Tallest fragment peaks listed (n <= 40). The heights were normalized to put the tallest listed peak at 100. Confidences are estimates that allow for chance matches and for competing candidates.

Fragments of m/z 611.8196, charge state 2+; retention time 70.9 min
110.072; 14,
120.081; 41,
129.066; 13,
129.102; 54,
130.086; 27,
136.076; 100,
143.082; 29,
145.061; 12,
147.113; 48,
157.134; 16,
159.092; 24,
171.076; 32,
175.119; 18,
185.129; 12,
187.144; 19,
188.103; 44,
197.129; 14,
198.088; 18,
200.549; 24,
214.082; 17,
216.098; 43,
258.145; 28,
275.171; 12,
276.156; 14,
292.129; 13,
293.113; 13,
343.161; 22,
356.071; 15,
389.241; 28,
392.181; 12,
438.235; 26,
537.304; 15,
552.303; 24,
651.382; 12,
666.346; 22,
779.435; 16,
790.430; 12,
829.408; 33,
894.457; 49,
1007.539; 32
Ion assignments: {"y_1 +K": 147.113, "y_2 +E": 276.156, "y_3 +L": 389.241, "y_4 +Y": 552.303, "y_6 +NL": 779.435, "y_7 +D": 894.457, "y_8 +L": 1007.539, "b_2 +NT": 216.098, "y_1-H2O": 129.102, "y_1-NH3": 130.086, "y_2-H2O": 258.145, "b_2-H2O": 198.088, "a_2": 188.103, "internal LDN": 343.161, "immonium Y": 136.076}
Sequence: NTLDNLYLEK
Posterior probability: 0.99
Molecular formula: C54H87N13O19; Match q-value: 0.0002; Order not shown by the fragments: N1-T2, N5-L6

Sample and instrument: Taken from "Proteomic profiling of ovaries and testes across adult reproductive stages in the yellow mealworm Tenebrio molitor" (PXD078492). Derived from Tenebrio molitor. The proteins underwent trypsin digestion. Setup: Q Exactive HF, HCD.